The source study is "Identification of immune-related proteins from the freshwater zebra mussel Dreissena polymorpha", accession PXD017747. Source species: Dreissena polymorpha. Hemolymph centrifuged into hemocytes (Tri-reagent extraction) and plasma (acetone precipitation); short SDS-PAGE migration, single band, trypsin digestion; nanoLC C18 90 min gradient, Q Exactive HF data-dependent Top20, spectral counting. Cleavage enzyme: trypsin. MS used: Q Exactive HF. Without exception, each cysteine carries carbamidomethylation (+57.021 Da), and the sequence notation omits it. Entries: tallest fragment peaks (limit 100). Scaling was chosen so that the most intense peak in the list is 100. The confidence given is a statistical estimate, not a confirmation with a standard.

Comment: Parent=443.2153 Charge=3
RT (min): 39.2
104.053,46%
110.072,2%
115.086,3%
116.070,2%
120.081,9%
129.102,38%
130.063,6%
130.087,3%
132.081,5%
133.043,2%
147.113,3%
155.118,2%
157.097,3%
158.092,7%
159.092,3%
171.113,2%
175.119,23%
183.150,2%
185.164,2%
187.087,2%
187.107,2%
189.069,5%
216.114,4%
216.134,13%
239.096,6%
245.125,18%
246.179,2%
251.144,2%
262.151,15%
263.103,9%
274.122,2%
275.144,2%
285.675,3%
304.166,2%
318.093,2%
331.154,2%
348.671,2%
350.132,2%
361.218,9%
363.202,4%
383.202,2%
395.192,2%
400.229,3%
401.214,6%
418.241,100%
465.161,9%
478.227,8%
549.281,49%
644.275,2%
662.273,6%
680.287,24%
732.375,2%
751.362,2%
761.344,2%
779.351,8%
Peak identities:
| m/z | ion |
|---|---|
| 175.12 | y1 +R |
| 262.15 | y2 +S |
| 361.22 | y3 +V |
| 418.24 | y4 +G |
| 549.28 | y5 +M |
| 275.14 | y5(2+) |
| 216.13 | b2 +SK |
| 363.20 | b3 +F |
| 478.23 | b4 +D |
| 680.29 | b6 +SD |
| 779.35 | b7 +V |
| 158.09 | y1-NH3 |
| 245.13 | y2-NH3 |
| 400.23 | y4-H2O |
| 401.21 | y4-NH3 |
| 662.27 | b6-H2O |
| 761.34 | b7-H2O |
| 751.36 | a7 |
| 129.10 | GV-CO internal |
| 157.10 | GV internal |
| 187.11 | VS internal |
| 189.07 | MG internal |
| 263.10 | FD internal |
| 318.09 | DSD internal |
| 350.13 | FDS internal |
| 465.16 | FDSD internal |
| 104.05 | Imm-M |
| 120.08 | Imm-F |
Match: SKFDSDVMGVSR
Probability: 99%
Modifications: none | Formula: C55H90N16O20S | Error: +0.2 ppm | Cleavages seen: 9 of 11 | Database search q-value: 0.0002 | Neutral mass: 1326.624 Da